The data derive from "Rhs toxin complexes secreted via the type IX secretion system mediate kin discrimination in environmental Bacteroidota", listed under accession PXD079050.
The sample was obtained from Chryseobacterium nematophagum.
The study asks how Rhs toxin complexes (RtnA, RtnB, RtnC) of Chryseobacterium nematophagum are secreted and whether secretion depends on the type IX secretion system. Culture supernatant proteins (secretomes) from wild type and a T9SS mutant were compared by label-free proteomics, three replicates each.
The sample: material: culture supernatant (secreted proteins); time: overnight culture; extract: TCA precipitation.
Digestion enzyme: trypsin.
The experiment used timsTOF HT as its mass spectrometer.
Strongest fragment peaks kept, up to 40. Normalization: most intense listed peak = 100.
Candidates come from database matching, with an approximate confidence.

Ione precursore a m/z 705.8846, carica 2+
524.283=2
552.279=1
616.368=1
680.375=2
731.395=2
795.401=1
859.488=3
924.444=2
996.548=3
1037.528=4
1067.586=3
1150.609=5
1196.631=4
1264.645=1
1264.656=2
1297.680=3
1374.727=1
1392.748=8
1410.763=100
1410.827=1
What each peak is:
m/z 616.37: y5
m/z 731.40: y6
m/z 859.49: y7
m/z 996.55: y8
m/z 1067.59: y9
m/z 1196.63: y10
m/z 1297.68: y11
m/z 552.28: b5
m/z 680.38: b6
m/z 795.40: b7
m/z 924.44: b8
m/z 1037.53: b9
m/z 1150.61: b10
m/z 1264.66: b11
m/z 524.28: a5
m/z 1410.76: parent
Call: LTEAHKDELINK
Conf.: confident, 99%
Bond coverage: 11 of 11
Precursor neutral mass: 1409.755 Da